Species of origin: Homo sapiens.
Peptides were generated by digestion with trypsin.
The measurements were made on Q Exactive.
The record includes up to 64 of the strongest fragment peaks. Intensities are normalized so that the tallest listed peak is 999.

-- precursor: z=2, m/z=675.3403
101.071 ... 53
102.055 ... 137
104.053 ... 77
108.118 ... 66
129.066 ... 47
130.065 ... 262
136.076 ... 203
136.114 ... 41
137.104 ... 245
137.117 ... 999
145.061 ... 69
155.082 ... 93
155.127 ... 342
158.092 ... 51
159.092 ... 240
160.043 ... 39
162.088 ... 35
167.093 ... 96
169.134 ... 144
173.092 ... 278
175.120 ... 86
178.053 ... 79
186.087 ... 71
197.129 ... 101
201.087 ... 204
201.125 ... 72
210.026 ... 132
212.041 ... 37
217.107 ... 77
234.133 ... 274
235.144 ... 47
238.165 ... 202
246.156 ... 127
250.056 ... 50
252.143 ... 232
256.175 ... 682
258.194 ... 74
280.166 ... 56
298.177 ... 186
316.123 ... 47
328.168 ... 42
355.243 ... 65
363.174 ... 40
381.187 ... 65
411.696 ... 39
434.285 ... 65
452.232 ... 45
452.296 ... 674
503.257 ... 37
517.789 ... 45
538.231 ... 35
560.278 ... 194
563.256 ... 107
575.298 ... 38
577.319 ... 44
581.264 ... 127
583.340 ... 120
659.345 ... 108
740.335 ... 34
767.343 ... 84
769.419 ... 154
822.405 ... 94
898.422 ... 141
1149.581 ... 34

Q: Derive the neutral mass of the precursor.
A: The calculation (m/z − 1.00728) × 2 returns 1348.666 Da.

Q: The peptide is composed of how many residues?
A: Peptide length = 11 residues.

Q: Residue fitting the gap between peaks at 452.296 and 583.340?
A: The match is methionine (M): gap 131.044, residue mass 131.040.

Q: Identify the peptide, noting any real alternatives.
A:
1. AEDK(+8.01)EWMPVTK(+8.01) (prob. 99%)

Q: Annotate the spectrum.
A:
102.055: immonium E
104.053: immonium M
137.117: y1-H2O
155.127: y1
159.092: immonium W
169.134: int PV-CO
173.092: a2
197.129: int PV
201.087: b2
201.125: int VT
238.165: y2-H2O
252.143: int DK(+8.01)
256.175: y2
280.166: int PVT-H2O
298.177: int PVT
328.168: int MPV
355.243: y3
363.174: int EDK(+8.01)-H2O
381.187: int EDK(+8.01)
434.285: y4-H2O
452.232: b4
452.296: y4
517.789: y8^2
563.256: b5-H2O
575.298: y9^2
581.264: b5
583.340: y5
767.343: b6
769.419: y6
1149.581: y9

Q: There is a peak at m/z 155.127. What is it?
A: What appears at m/z 155.127 is y1, namely the last residue (K), charge 1+.

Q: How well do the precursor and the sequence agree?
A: With a calculated m/z of 675.3407, the error comes to -0.5 ppm.

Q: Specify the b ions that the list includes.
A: b2, b4, b5 and b6.

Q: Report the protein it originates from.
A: Small ribosomal subunit protein uS5 (RPS2, P15880), residues 55 to 65.